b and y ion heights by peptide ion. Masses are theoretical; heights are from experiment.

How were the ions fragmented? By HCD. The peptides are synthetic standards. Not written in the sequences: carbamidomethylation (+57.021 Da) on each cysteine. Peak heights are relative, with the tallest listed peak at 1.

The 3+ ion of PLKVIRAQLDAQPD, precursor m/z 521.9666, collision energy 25
> 134.0448 : 0.02 "y1"
> 211.1441 : 0.03 "b2"
> 231.0975 : 0.88 "y2"
> 339.2391 : 0.02 "b3"
> 438.3075 : 0.02 "b4"
> 510.3398 : 0.02 "b9++"
> 567.8533 : 0.07 "b10++"
> 603.3719 : 0.21 "b11++"
> 667.4012 : 1.00 "b12++"
> 1205.7365 : 0.02 "b11"

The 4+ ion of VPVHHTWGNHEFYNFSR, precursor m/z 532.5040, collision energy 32
> 175.1190 : 0.29 "y1"
> 197.1284 : 0.19 "b2"
> 262.1510 : 0.22 "y2"
> 409.2194 : 0.29 "y3"
> 523.2623 : 0.56 "y4"
> 550.2514 : 0.20 "y8++"
> 565.5868 : 0.14 "y13+++"
> 611.2731 : 0.85 "y14+++"
> 635.7836 : 0.21 "y10++"
> 644.2959 : 0.21 "y15+++"
> 676.6469 : 0.59 "y16+++"
> 686.3256 : 0.83 "y5"
> 728.8233 : 0.33 "y11++"
> 779.3471 : 0.51 "y12++"
> 833.3940 : 1.00 "y6"
> 847.8766 : 0.74 "y13++"
> 916.4060 : 0.19 "y14++"
> 962.4366 : 0.35 "y7"
> 1099.4956 : 0.13 "y8"

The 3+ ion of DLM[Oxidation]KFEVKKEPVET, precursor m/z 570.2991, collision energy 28
> 120.0655 : 0.94 "y1"
> 229.1183 : 0.28 "b2"
> 249.1081 : 0.24 "y2"
> 376.1537 : 0.15 "b3"
> 390.6835 : 0.06 "b6++"
> 415.7346 : 0.07 "y7++"
> 445.2293 : 0.10 "y4"
> 465.2687 : 0.49 "y8++"
> 504.2487 : 0.04 "b4"
> 529.7900 : 0.02 "y9++"
> 568.3126 : 0.06 "b9++"
> 603.3243 : 0.10 "y10++"
> 632.8339 : 0.21 "b10++"
> 651.3171 : 0.08 "b5"
> 667.3718 : 0.21 "y11++"
> 681.3603 : 0.25 "b11++"
> 702.3668 : 0.08 "y6"
> 730.8945 : 1.00 "b12++"
> 740.8895 : 0.46 "y12++"
> 780.3597 : 0.33 "b6"
> 795.4158 : 0.94 "b13++"
> 797.4315 : 0.02 "y13++"
> 830.4618 : 0.07 "y7"
> 879.4280 : 0.08 "b7"
> 929.5302 : 0.02 "y8"
> 1007.5230 : 0.02 "b8"

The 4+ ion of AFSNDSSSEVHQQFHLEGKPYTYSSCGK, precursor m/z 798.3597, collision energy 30
> 147.1128 : 0.07 "y1"
> 204.1343 : 0.05 "y2"
> 219.1128 : 0.61 "b2"
> 306.1448 : 0.16 "b3"
> 364.1649 : 0.07 "y3"
> 451.1969 : 0.07 "y4"
> 531.7317 : 0.14 "y9++"
> 538.2290 : 0.14 "y5"
> 701.2923 : 0.09 "y6"
> 723.0057 : 0.09 "y18+++"
> 745.3532 : 0.05 "y13++"
> 756.0285 : 0.07 "y19+++"
> 799.0427 : 0.12 "y20+++"
> 802.3400 : 0.16 "y7"
> 813.8827 : 0.16 "y14++"
> 828.0534 : 0.18 "y21+++"
> 857.0640 : 0.14 "y22+++"
> 886.0747 : 0.27 "y23+++"
> 887.4169 : 0.14 "y15++"
> 924.4171 : 0.32 "y24+++"
> 951.4462 : 0.09 "y16++"
> 962.4313 : 0.20 "y25+++"
> 965.4033 : 0.07 "y8"
> 991.4420 : 0.84 "y26+++"
> 1015.4755 : 0.09 "y17++"
> 1062.4561 : 1.00 "y9"
> 1084.0049 : 0.30 "y18++"
> 1133.5391 : 0.07 "y19++"
> 1241.5764 : 0.07 "y21++"
> 1247.5725 : 0.09 "y11"
> 1376.6151 : 0.07 "y12"

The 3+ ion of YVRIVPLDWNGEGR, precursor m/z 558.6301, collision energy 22
> 232.1404 : 0.11 "y2"
> 263.1390 : 0.02 "b2"
> 266.6273 : 0.05 "y5++"
> 316.2000 : 0.11 "b5++"
> 359.6670 : 0.37 "y6++"
> 361.1830 : 0.05 "y3"
> 364.7263 : 0.77 "b6++"
> 417.1805 : 0.14 "y7++"
> 418.2045 : 0.77 "y4"
> 421.2683 : 0.17 "b7++"
> 478.7818 : 0.28 "b8++"
> 522.2489 : 0.41 "y9++"
> 532.2474 : 0.82 "y5"
> 532.3242 : 0.04 "b4"
> 571.8215 : 0.27 "b9++"
> 628.8430 : 0.16 "b10++"
> 631.3926 : 1.00 "b5"
> 657.3537 : 0.04 "b11++"
> 706.3757 : 0.05 "y12++"
> 718.3267 : 0.42 "y6"
> 833.3536 : 0.53 "y7"
> 841.5294 : 0.31 "b7"
> 946.4377 : 0.05 "y8"
> 956.5564 : 0.97 "b8"
> 1043.4905 : 0.07 "y9"
> 1142.6357 : 0.09 "b9"

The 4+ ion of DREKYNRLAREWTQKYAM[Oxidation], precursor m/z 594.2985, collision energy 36
> 166.0532 : 0.85 "y1"
> 237.0903 : 0.32 "y2"
> 272.1353 : 0.05 "b2"
> 400.1537 : 0.03 "y3"
> 401.1779 : 0.05 "b3"
> 434.9057 : 0.05 "b10+++"
> 477.9199 : 0.03 "b11+++"
> 481.7438 : 0.08 "b7++"
> 529.2729 : 0.05 "b4"
> 538.2858 : 0.03 "b8++"
> 573.8044 : 0.26 "b9++"
> 616.3151 : 0.24 "b14+++"
> 658.6720 : 0.05 "y15+++"
> 659.0134 : 1.00 "b15+++"
> 701.6862 : 0.13 "y16+++"
> 713.3679 : 0.23 "b16+++"
> 716.3762 : 0.03 "b11++"
> 737.0469 : 0.26 "b17+++"
> 757.3549 : 0.03 "y6"
> 923.9690 : 0.05 "b14++"

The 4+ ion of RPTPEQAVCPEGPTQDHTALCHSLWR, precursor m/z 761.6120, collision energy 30
> 175.1190 : 0.10 "y1"
> 254.1611 : 0.07 "b2"
> 355.1850 : 0.15 "b6++"
> 361.1983 : 0.04 "y2"
> 390.7036 : 0.36 "b7++"
> 440.2378 : 0.13 "b8++"
> 474.2823 : 0.01 "y3"
> 520.2531 : 0.06 "b9++"
> 561.3143 : 0.06 "y4"
> 574.6107 : 0.01 "y14+++"
> 581.3042 : 0.09 "b5"
> 593.6179 : 0.05 "y15+++"
> 640.8195 : 0.03 "y10++"
> 668.9830 : 0.19 "y17+++"
> 709.3628 : 0.21 "b6"
> 722.3265 : 0.13 "y18+++"
> 780.3999 : 0.61 "b7"
> 812.8861 : 0.03 "y13++"
> 858.4039 : 0.07 "y6"
> 861.4125 : 0.14 "y14++"
> 879.4683 : 0.51 "b8"
> 889.9232 : 0.44 "y15++"
> 954.4445 : 0.09 "y16++"
> 971.4880 : 0.07 "y7"
> 1002.9709 : 1.00 "y17++"
> 1039.4989 : 0.18 "b9"
> 1042.5251 : 0.05 "y8"
> 1082.9862 : 0.23 "y18++"
> 1143.5728 : 0.05 "y9"
> 1280.6317 : 0.07 "y10"
> 1395.6586 : 0.02 "y11"

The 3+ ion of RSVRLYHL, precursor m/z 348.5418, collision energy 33
> 132.1019 : 0.47 "y1"
> 250.1586 : 1.00 "b4++"
> 269.1608 : 0.52 "y2"
> 306.7007 : 0.39 "b5++"
> 343.2088 : 0.16 "b3"
> 388.2323 : 0.64 "b6++"
> 432.2242 : 0.14 "y3"
> 456.7617 : 0.27 "b7++"
> 775.4573 : 0.29 "b6"

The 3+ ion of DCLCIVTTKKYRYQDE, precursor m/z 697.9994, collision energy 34
> 148.0604 : 0.16 "y1"
> 263.0874 : 0.04 "y2"
> 276.0649 : 1.00 "b2"
> 389.1489 : 0.15 "b3"
> 391.1460 : 0.02 "y3"
> 501.2380 : 0.03 "y7++"
> 549.1796 : 0.05 "b4"
> 554.2093 : 0.02 "y4"
> 565.2855 : 0.07 "y8++"
> 615.8093 : 0.06 "y9++"
> 666.3331 : 0.37 "y10++"
> 710.3104 : 0.16 "y5"
> 715.8674 : 0.33 "y11++"
> 772.4094 : 0.28 "y12++"
> 852.4247 : 0.75 "y13++"
> 873.3737 : 0.40 "y6"
> 908.9667 : 0.41 "y14++"
> 1001.4687 : 0.38 "y7"
> 1129.5636 : 0.17 "y8"
> 1230.6113 : 0.15 "y9"
> 1331.6591 : 0.16 "y10"
> 1430.7274 : 0.04 "y11"

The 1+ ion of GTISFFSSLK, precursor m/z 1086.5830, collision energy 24
> 347.2289 : 0.32 "y3"
> 434.2609 : 1.00 "y4"
> 581.3293 : 0.78 "y5"
> 653.3293 : 0.40 "b6"
> 728.3978 : 0.60 "y6"
> 740.3614 : 0.18 "b7"
> 815.4298 : 0.59 "y7"
> 827.3934 : 0.38 "b8"
> 928.5139 : 0.19 "y8"
> 940.4775 : 0.44 "b9"

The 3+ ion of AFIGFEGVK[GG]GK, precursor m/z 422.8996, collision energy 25
> 147.1128 : 0.05 "y1"
> 204.1343 : 0.28 "y2"
> 219.1128 : 0.67 "b2"
> 273.1739 : 0.04 "y4++"
> 301.6847 : 0.06 "y5++"
> 332.1969 : 0.05 "b3"
> 366.2060 : 0.04 "y6++"
> 389.2183 : 0.08 "b4"
> 439.7402 : 0.31 "y7++"
> 446.2722 : 0.85 "y3"
> 468.2509 : 0.22 "y8++"
> 524.7929 : 0.52 "y9++"
> 536.2867 : 0.07 "b5"
> 545.3406 : 0.20 "y4"
> 598.3271 : 0.03 "y10++"
> 602.3621 : 1.00 "y5"
> 665.3293 : 0.03 "b6"
> 722.3508 : 0.04 "b7"
> 731.4046 : 0.65 "y6"
> 878.4730 : 0.24 "y7"
> 935.4945 : 0.67 "y8"

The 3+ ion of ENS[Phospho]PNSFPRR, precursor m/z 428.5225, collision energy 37
> 175.1190 : 0.89 "y1"
> 214.6400 : 0.27 "y3++"
> 288.1743 : 0.21 "y4++"
> 331.6903 : 0.38 "y5++"
> 388.7117 : 0.82 "y6++"
> 428.2728 : 1.00 "y3"
> 437.2381 : 0.77 "y7++"
> 662.3733 : 0.08 "y5"
> 776.4162 : 0.06 "y6"